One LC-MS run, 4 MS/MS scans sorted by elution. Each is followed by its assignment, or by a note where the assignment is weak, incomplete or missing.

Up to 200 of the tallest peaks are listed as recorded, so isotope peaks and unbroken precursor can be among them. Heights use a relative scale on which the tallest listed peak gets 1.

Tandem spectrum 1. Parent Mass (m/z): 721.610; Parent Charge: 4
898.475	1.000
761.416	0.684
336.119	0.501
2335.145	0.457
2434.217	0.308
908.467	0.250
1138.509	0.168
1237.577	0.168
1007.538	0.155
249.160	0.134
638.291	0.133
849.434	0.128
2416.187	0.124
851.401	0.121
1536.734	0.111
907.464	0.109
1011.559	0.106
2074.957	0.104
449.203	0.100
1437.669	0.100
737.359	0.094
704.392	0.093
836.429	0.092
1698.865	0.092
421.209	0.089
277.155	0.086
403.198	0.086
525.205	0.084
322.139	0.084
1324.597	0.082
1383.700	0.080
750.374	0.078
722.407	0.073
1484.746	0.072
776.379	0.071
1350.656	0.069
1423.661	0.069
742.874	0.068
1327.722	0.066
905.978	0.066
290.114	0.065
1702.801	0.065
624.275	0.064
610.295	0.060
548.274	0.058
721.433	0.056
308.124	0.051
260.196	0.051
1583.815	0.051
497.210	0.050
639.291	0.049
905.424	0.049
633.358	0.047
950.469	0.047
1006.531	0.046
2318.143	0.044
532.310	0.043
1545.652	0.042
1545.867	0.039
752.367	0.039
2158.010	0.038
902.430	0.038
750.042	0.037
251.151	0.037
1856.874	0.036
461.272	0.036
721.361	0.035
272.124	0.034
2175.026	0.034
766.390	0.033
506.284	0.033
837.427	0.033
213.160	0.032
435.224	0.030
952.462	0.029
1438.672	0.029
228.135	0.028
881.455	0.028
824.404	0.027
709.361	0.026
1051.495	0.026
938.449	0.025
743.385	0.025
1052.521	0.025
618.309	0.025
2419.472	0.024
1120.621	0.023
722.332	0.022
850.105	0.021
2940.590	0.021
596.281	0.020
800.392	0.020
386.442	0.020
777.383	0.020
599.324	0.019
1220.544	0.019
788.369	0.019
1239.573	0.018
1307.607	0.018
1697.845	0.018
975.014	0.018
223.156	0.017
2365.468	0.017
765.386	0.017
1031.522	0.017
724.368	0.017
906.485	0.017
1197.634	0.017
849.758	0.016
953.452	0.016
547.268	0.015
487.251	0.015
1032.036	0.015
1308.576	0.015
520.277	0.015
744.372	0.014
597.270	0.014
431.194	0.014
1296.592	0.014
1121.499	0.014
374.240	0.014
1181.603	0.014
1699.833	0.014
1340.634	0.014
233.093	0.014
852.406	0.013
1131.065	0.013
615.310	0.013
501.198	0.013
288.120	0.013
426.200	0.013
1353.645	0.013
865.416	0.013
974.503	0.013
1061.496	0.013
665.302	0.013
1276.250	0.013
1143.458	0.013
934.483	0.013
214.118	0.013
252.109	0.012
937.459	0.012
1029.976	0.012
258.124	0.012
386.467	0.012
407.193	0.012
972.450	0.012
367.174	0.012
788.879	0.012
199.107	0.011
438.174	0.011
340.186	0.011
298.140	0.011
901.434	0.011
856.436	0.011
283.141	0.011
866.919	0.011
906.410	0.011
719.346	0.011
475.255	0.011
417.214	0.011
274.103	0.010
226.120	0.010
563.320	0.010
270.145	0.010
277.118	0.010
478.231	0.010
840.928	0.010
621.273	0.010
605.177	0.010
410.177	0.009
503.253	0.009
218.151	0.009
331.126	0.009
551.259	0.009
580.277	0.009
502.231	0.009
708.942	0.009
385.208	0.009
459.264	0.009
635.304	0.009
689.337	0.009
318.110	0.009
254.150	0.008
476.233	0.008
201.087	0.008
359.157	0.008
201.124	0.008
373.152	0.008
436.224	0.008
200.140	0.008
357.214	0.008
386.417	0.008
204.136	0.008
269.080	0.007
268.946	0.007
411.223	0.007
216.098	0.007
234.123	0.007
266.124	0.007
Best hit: GDYLVSGENHINVTGEWLHGATASNLK with an M+1 precursor, 0.99
Chemical formula: C126H192N36O42
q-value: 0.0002
Peaks accounted for: 260.196 (y_2) | 374.240 (y_3) | 461.272 (y_4) | 532.310 (y_5) | 633.358 (y_6) | 704.392 (y_7) | 761.416 (y_8) | 898.475 (y_9) | 1011.559 (y_10) | 506.284 (y_10²⁺) | 1197.634 (y_11) | 599.324 (y_11²⁺) | 1383.700 (y_13) | 1484.746 (y_14) | 742.874 (y_14²⁺) | 1583.815 (y_15) | 1697.845 (y_16) | 849.434 (y_16²⁺) | 905.978 (y_17²⁺) | 974.503 (y_18²⁺) | 1031.522 (y_19²⁺) | 750.042 (y_21³⁺) | 2335.145 (y_22) | 2434.217 (y_23) | 336.119 (b_3) | 449.203 (b_4) | 548.274 (b_5) | 635.304 (b_6) | 1061.496 (b_19²⁺) | 357.214 (y_3-NH3) | 881.455 (y_9-NH3) | 840.928 (y_16-NH3²⁺) | 2318.143 (y_22-NH3) | 2416.187 (y_23-H2O) | 318.110 (b_3-H2O) | 431.194 (b_4-H2O) | 308.124 (a_3) | 421.209 (a_4) | 520.277 (a_5) | 721.361 (prec⁴⁺) | 200.140 (int. IN-CO) | 201.124 (int. VT) | 213.160 (int. LV) | 214.118 (int. NV) | 223.156 (int. HI-CO) | 228.135 (int. IN) | 249.160 (int. YL-CO) | 251.151 (int. HI) | 252.109 (int. NH) | 266.124 (int. HGA) | 274.103 (int. SGE) | 277.155 (int. YL) | 288.120 (int. TGE) | 367.174 (int. HGAT) | 373.152 (int. GEW) | 438.174 (int. GENH) | 750.374 (y_21³⁺ 13C) | 906.485 (y_17²⁺ 13C)

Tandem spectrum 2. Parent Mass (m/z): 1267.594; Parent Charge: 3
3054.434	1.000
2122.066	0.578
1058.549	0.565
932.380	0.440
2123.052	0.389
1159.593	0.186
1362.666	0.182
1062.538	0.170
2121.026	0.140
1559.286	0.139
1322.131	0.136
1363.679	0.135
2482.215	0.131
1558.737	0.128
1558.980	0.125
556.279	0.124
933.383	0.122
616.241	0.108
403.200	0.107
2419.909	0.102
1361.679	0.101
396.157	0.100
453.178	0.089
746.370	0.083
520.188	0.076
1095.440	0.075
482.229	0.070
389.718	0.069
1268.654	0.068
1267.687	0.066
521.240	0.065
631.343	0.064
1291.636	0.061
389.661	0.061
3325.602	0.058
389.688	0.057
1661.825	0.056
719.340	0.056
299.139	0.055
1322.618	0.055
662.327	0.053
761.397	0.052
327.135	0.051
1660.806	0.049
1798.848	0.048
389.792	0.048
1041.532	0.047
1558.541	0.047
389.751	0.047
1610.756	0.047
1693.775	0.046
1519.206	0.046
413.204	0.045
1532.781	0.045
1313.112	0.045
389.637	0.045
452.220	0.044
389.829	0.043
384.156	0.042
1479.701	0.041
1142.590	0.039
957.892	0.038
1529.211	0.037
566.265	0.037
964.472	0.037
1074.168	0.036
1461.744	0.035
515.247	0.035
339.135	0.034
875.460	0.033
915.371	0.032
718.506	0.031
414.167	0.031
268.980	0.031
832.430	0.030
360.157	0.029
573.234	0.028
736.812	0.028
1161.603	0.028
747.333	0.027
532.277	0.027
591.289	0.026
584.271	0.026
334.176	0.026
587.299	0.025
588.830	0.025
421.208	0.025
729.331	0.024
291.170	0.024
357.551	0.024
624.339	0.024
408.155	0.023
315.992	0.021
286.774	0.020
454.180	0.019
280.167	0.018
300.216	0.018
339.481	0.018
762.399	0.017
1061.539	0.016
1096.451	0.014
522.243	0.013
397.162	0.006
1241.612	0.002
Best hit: YGLSYYPSLDC(cam)PFDPNLHEAVAMTPSKDVQEQK with an M+1 precursor, 0.90
Chemical formula: C169H251N41O55S2
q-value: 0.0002
Protein match: Protein GrpE (grpE, A0A0B7GTD2)
Location: 142-174
Peaks accounted for: 532.277 (y_4) | 631.343 (y_5) | 746.370 (y_6) | 1058.549 (y_9) | 1159.593 (y_10) | 1361.679 (y_12) | 1660.806 (y_15) | 2122.066 (y_19) | 1061.539 (y_19²⁺) | 334.176 (b_3) | 421.208 (b_4) | 584.271 (b_5) | 747.333 (b_6) | 3054.434 (b_27) | 515.247 (y_4-NH3) | 1041.532 (y_9-NH3) | 403.200 (b_4-H2O) | 566.265 (b_5-H2O) | 729.331 (b_6-H2O) | 1519.206 (b_27-NH3²⁺) | 556.279 (a_5) | 719.340 (a_6) | 299.139 (int. YY-CO) | 327.135 (int. YY) | 360.157 (int. PFD) | 396.157 (int. SYY-H2O) | 413.204 (int. PSLD) | 414.167 (int. SYY) | 520.188 (int. DC(cam)PF) | 573.234 (int. PSLDC(cam)) | 591.289 (int. PNLHE) | 662.327 (int. PNLHEA) | 397.162 (int. SYY-H2O 13C) | 2123.052 (y_19 13C)

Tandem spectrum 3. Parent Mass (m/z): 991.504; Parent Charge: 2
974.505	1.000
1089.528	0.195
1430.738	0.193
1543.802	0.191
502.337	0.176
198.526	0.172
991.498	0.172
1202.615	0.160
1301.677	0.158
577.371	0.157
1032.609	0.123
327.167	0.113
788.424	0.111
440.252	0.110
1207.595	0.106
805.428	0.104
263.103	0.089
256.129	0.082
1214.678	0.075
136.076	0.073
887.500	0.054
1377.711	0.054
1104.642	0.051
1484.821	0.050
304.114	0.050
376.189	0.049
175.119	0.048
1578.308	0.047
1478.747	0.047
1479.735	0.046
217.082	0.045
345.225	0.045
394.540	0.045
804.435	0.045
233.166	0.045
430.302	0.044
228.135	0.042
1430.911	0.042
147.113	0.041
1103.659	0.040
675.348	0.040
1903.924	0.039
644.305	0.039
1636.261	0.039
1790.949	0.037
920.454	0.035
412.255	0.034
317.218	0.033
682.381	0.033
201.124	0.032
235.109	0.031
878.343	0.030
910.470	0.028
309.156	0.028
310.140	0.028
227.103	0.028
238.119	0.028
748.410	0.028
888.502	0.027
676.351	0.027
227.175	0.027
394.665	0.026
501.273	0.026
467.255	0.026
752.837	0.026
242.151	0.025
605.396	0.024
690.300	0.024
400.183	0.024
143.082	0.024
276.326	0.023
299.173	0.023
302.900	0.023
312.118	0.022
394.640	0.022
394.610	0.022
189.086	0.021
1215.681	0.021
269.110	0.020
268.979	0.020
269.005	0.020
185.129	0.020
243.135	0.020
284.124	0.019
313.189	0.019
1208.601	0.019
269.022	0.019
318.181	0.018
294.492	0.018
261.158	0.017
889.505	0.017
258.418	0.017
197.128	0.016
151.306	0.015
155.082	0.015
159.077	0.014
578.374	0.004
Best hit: SESMDTVQAGDIAVFIGLK with an M+1 precursor, 0.90
Chemical formula: C86H141N21O30S
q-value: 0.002
Protein match: Elongation factor G (fusA, A0A0B7GWM9)
Location: 358-376
Peaks accounted for: 147.113 (y_1) | 317.218 (y_3) | 430.302 (y_4) | 577.371 (y_5) | 1032.609 (y_10) | 217.082 (b_2) | 304.114 (b_3) | 1214.678 (y_12-NH3) | 189.086 (a_2) | 578.374 (y_5 13C) | 1215.681 (y_12-NH3 13C)

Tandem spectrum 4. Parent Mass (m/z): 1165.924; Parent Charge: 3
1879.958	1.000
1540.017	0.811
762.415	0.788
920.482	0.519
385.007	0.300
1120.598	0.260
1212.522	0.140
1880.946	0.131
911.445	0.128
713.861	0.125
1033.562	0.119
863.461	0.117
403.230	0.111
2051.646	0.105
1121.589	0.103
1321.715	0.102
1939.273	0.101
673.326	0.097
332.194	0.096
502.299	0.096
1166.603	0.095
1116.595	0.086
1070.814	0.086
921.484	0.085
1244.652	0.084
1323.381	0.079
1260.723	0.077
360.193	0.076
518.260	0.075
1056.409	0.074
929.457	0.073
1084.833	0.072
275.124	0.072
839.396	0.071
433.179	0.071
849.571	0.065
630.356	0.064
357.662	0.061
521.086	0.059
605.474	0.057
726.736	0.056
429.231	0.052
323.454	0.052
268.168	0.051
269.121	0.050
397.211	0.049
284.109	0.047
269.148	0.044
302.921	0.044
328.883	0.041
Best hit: IAEEQGSTISIDTVLMLSNGDTVSIGTPYVANAK with an M+1 precursor, 0.60; alternatively IAEEQGSTISIDTVLMLSN(deam)GDTVSIGTPYVANAK, 0.30
Protein match: Large ribosomal subunit protein bL21 (rplU, A0A0B7GVC2)
Location: 25-58
Peaks accounted for (best match): 332.194 (y_3) | 403.230 (y_4) | 502.299 (y_5) | 762.415 (y_7) | 863.461 (y_8) | 920.482 (y_9) | 1033.562 (y_10) | 1120.598 (y_11) | 929.457 (b_9) | 911.445 (b_9-H2O) | 360.193 (int. PYV) | 429.231 (int. ISID) | 921.484 (y_9 13C)

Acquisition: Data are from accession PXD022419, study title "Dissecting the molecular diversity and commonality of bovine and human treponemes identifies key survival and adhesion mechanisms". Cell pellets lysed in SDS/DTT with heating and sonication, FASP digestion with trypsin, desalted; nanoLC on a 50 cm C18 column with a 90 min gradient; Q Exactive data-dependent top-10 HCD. The sample: organism: Treponema phagedenis; material: cell pellet. The proteins underwent trypsin digestion. The spectra were recorded on Q Exactive.